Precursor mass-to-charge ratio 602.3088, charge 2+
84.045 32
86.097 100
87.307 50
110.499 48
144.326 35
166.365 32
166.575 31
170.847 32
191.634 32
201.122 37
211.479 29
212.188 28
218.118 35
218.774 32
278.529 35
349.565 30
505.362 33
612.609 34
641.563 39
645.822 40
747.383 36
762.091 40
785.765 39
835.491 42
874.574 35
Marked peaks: 747.383 y6, 201.122 b2, 84.045 immonium E-H2O, 86.097 immonium L/I
Matches:
1. LSQGAVEALC(+57.02)R	60%
2. another sequence or form	40%
Observed mass: 1202.603 Da

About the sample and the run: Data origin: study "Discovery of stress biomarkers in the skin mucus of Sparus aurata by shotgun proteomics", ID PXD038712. Sample origin: Sparus aurata. Sample details: material: skin mucus; treatment: hypoxia. Proteins were cut into peptides with trypsin. The peptides were measured on Q Exactive.